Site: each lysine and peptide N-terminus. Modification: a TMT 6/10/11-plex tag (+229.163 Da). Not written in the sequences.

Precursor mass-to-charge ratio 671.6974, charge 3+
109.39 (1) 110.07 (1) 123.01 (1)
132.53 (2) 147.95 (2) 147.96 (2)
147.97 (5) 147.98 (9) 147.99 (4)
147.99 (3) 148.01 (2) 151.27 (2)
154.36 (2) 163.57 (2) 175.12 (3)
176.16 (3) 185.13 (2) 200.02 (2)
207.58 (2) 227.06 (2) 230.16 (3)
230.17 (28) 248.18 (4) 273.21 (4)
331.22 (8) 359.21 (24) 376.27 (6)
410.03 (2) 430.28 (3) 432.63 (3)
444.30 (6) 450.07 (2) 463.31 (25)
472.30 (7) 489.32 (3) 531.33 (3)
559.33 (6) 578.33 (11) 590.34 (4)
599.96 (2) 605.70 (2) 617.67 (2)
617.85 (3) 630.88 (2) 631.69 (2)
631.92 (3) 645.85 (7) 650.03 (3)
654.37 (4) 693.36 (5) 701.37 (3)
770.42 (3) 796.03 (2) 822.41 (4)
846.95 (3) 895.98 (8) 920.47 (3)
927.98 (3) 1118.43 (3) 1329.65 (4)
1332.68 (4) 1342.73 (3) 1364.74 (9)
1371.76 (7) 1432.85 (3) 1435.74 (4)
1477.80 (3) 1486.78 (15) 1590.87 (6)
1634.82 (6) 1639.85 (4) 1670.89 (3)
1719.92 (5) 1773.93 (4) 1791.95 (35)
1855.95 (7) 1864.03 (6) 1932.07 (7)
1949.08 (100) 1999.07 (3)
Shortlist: {"EISM[Oxidation]QKEDDSK": "99%"}
PTMs: oxidation on M4 | Explained intensity: 36% | Protein's organism: Canis lupus | Observed mass: 2012.070 Da | Residues whose order the peaks leave open: none
Marked peaks: 230.17 -> tag ion, 331.22 -> a1, 359.21 -> b1, 376.27 -> y1, 444.30 -> a2, 463.31 -> y2, 472.30 -> b2, 531.33 -> a3, 559.33 -> b3, 578.33 -> y3, 590.34 -> y6^2, 645.85 -> y7-NH3^2, 654.37 -> y7^2, 693.36 -> y4, 770.42 -> b5-CH4SO, 822.41 -> y5, 1371.76 -> b8-CH4SO, 1435.74 -> b8, 1477.80 -> y9-CH4SO, 1486.78 -> b9-CH4SO, 1590.87 -> y10-CH4SO

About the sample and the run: Taxonomy: Canis lupus familiaris. Protein digestion was performed with trypsin. Acquisition instrument: Orbitrap Fusion Lumos.